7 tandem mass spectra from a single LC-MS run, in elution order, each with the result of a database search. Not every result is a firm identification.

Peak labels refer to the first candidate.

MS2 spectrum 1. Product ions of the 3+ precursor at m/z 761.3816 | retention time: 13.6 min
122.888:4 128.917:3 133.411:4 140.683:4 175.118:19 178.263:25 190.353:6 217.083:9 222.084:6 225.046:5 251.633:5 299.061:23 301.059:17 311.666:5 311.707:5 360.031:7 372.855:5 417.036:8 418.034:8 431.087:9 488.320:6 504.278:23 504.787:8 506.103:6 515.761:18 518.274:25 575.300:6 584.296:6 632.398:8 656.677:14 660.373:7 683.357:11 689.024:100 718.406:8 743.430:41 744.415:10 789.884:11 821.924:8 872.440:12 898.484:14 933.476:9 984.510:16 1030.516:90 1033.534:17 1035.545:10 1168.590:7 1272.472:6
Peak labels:
* 175.118 = y1 +R
* 488.320 = y4 +VTL
* 660.373 = y6 +GD
* 933.476 = y9 +GSE
* 1030.516 = y10 +P
* 515.761 = y10^2+
* 584.296 = y11^2+ +H
* 984.510 = y18^2+
* 656.677 = y18^3+
* 689.024 = y19^3+ +P
* 217.083 = b2 +TD
* 311.666 = b6-18^2+
Suggested sequence: TDPPKTHVTHHPGSEGDVTLR selected as M+1 0.90

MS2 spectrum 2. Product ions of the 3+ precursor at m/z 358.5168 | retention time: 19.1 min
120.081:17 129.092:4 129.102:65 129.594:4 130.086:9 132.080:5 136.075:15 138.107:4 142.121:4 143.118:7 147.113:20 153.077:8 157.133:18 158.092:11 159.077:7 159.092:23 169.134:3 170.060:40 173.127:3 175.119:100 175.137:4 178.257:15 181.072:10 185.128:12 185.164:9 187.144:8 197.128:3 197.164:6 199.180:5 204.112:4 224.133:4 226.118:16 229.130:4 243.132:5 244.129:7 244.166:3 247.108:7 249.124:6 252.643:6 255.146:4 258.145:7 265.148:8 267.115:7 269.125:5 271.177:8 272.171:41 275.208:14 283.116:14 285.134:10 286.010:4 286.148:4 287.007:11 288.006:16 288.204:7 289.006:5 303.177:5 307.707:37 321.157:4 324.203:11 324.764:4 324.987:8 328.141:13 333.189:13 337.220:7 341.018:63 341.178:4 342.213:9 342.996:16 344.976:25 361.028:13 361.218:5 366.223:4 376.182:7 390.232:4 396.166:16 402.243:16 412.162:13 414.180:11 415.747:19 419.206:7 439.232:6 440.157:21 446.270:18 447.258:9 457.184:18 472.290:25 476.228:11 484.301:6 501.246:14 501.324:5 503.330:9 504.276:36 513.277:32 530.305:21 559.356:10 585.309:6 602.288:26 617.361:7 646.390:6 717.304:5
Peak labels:
* 147.113 = y1 +K
* 275.208 = y2 +K
* 138.107 = y2^2+
* 390.232 = y3 +D
* 447.258 = y4 +G
* 224.133 = y4^2+
* 504.276 = y5 +G
* 252.643 = y5^2+
* 617.361 = y6 +L
* 181.072 = b1 +[+43.0058]-H
* 328.141 = b2 +F
* 457.184 = b3 +E
* 129.102 = y1-18
* 130.086 = y1-17
* 129.594 = y2-17^2+
* 244.129 = y5-17^2+
* 153.077 = a1
* 120.081 = immonium F
Suggested sequence: [+43.0058]-HFELGGDKK 0.40 / other 0.60

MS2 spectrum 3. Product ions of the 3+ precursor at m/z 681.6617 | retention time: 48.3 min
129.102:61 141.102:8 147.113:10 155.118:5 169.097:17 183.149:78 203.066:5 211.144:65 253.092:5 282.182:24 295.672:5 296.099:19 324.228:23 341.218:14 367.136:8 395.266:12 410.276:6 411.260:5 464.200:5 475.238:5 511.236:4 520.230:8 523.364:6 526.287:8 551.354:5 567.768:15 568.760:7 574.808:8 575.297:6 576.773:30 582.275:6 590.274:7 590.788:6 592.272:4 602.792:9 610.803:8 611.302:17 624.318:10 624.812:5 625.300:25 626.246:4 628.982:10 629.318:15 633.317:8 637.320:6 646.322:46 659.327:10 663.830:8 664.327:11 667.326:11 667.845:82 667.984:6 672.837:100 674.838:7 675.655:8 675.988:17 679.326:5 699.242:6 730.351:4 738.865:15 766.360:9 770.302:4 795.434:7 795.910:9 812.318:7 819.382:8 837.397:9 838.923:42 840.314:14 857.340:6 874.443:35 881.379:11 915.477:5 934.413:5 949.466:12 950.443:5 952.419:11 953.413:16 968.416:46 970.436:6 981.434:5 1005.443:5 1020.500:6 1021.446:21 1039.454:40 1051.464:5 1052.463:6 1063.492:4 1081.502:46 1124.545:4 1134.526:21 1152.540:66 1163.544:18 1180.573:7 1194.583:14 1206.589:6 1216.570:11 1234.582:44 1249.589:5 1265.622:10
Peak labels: -
Suggested sequence: unknown

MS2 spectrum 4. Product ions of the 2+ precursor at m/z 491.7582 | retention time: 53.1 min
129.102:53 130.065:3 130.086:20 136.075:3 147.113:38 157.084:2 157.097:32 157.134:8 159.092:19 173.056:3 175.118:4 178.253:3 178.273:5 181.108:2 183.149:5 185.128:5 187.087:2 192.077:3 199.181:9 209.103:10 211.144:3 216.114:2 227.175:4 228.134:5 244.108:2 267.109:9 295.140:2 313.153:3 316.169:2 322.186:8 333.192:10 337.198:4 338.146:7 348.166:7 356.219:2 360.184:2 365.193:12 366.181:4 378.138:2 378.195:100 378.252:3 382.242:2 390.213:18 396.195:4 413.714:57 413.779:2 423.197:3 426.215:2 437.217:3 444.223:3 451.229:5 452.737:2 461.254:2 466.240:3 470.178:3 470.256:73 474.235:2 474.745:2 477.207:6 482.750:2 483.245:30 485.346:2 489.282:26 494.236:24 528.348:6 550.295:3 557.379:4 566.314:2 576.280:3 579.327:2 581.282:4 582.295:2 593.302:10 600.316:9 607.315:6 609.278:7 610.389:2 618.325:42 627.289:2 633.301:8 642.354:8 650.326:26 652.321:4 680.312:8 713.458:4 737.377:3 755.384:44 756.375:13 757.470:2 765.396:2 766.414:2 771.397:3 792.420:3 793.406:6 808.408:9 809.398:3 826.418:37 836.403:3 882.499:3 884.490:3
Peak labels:
* 147.113 = y1 +K
* 333.192 = y2 +W
* 390.213 = y3 +G
* 489.282 = y4 +V
* 618.325 = y5 +E
* 755.384 = y6 +H
* 378.195 = y6^2+
* 826.418 = y7 +A
* 413.714 = y7^2+
* 157.097 = b1 +[+43.0058]-L
* 228.134 = b2 +A
* 365.193 = b3 +H
* 494.236 = b4 +E
* 593.302 = b5 +V
* 650.326 = b6 +G
* 836.403 = b7 +W
* 130.086 = y1-17
* 316.169 = y2-17
* 600.316 = y5-18
* 737.377 = y6-18
* 808.408 = y7-18
* 809.398 = y7-17
* 129.102 = a1
* 337.198 = a3
* 466.240 = a4
* 482.750 = parent-18^2+
* 483.245 = parent-17^2+
* 181.108 = internal AH-28
* 209.103 = internal AH
* 216.114 = internal GW-28
* 244.108 = internal GW
* 267.109 = internal HE
* 338.146 = internal AHE
* 423.197 = internal HEVG
* 437.217 = internal AHEV
* 159.092 = immonium W
Suggested sequence: [+43.0058]-LAHEVGWK 0.90

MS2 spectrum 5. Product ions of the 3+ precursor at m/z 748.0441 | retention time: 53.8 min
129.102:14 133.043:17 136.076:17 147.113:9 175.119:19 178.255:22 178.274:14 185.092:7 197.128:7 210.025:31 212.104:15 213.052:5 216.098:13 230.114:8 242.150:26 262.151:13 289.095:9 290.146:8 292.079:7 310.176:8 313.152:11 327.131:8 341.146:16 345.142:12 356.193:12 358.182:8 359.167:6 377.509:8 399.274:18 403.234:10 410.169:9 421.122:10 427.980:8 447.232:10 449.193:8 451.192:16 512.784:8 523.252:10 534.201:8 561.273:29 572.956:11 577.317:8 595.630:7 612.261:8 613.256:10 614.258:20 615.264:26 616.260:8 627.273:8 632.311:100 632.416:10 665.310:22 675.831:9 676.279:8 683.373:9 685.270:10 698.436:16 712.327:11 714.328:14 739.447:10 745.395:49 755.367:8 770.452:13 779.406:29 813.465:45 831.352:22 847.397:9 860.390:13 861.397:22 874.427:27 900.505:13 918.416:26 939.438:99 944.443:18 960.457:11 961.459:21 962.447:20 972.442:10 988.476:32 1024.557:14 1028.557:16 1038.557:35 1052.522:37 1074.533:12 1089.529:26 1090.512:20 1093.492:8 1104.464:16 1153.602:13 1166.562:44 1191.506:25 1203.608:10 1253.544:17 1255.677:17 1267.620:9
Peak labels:
* 175.119 = y1 +R
* 262.151 = y2 +S
* 447.232 = y4 +AN
* 561.273 = y5 +N
* 632.311 = y6 +A
* 745.395 = y7 +I
* 988.476 = y9 +NE
* 1089.529 = y10 +T
* 399.274 = b3 +KK[+43.0058]V
* 698.436 = b5 +WL
* 813.465 = b6 +D
* 1024.557 = b8 +PN
* 512.784 = b8^2+
* 1153.602 = b9 +E
* 358.182 = y3-18
* 359.167 = y3-17
* 327.131 = internal DPN
* 341.146 = internal PNE
* 345.142 = internal NET
Suggested sequence: KK[+43.0058]VWLDPNETNEIANANSR 0.75 / K[+43.0058]KVWLDPNETNEIANANSR 0.10
These differ only in where the modification sits.

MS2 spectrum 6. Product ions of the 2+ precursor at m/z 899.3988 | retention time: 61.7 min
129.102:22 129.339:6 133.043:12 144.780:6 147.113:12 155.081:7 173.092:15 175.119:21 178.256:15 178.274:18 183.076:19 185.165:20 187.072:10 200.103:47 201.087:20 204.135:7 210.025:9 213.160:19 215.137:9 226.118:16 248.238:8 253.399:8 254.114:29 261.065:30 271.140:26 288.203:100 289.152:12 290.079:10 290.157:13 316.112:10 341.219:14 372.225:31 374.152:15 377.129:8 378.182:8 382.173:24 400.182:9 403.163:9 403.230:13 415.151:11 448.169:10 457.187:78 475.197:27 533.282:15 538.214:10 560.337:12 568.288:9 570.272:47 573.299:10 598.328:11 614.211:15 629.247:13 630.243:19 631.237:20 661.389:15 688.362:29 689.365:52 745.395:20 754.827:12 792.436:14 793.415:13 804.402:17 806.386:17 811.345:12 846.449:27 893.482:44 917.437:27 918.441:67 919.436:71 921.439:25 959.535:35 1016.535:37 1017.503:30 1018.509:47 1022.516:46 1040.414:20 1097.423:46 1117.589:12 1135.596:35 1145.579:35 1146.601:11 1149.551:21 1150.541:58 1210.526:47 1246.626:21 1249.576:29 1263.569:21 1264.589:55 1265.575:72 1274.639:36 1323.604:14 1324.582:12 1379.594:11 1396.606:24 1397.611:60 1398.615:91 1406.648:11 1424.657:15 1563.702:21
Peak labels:
* 147.113 = y1 +K
* 378.182 = y3 +C[+57.0215]A
* 538.214 = y4 +C[+57.0215]
* 811.345 = y7 +TAT
* 1040.414 = y10 +GGD
* 1097.423 = y11 +G
* 1210.526 = y12 +I
* 1323.604 = y13 +I
* 1424.657 = y14 +T
* 261.065 = b2 +[+43.0058]-GC[+57.0215]
* 374.152 = b3 +I
* 475.197 = b4 +T
* 129.102 = y1-18
* 1406.648 = y14-18
* 457.187 = b4-18
* 570.272 = b5-18
* 133.043 = immonium C(cam)
Suggested sequence: [+43.0058]-GC[+57.0215]ITIIGGGDTATC[+57.0215]C[+57.0215]AK 0.85 / other 0.15

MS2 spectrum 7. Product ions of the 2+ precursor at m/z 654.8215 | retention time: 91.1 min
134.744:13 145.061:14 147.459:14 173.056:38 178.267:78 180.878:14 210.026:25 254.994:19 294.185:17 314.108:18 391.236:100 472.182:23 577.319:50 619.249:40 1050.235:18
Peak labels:
* 294.185 = y2 +FK
* 391.236 = y3 +P
* 577.319 = y4 +W
* 173.056 = b1 +[+43.0058]-E
* 472.182 = b4 +ANN
* 619.249 = b5 +F
* 145.061 = a1
Suggested sequence: [+43.0058]-EANNFLWPFK 0.90

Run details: Sample species: Mus musculus. The study profiles the protein composition of 80S monosomes purified from nine adult mouse tissues to look for tissue-specific ribosome heterogeneity. It also profiles testes at 1, 2, 3 and 4 weeks after birth to follow ribosome composition during testis development. Recorded for this sample: material: liver; time: adult; extract: 80S ribosome (monosome) proteins. The proteins were cleaved with trypsin. The peptide ions were fragmented by HCD; the mass spectrometer was Orbitrap Fusion Lumos.